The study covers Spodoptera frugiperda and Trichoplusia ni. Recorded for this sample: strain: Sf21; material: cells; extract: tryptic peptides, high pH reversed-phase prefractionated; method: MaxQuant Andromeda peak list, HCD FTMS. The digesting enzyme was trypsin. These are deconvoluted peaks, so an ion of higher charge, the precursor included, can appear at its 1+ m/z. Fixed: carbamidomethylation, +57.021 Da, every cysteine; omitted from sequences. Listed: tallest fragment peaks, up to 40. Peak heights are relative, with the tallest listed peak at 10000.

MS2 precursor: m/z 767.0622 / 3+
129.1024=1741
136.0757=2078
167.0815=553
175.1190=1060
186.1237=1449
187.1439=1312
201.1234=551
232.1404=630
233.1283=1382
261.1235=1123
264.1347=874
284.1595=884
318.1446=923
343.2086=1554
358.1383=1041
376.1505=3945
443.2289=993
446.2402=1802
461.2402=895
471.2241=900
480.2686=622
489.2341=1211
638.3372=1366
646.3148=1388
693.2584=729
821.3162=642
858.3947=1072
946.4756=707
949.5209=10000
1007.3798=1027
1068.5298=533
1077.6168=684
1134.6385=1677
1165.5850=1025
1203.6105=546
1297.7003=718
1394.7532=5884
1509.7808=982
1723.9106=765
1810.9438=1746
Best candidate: [Gln->pyro-Glu]-QYTLSTIDPYGKPTLSAHPAR
Certainty: toss-up, 50%
Could also be: [Gln->pyro-Glu]-QYTLSTIDPYGKPTISAHPAR (toss-up, 50%)
The sequence fits with Ile and with Leu.
Peak identities (first sequence): {"175.1190": "y1", "343.2086": "y3", "480.2686": "y4", "638.3372": "y6", "949.5209": "y9", "1077.6168": "y10", "1134.6385": "y11", "1297.7003": "y12", "1394.7532": "y13", "1509.7808": "y14", "1723.9106": "y16", "1810.9438": "y17", "376.1505": "b3", "489.2341": "b4", "358.1383": "b3-H2O", "471.2241": "b4-H2O", "461.2402": "a4", "186.1237": "internal GK", "201.1234": "internal LS", "233.1283": "internal PY-CO", "261.1235": "internal PY", "318.1446": "internal PYG", "446.2402": "internal PYGK", "136.0757": "Imm-Y"}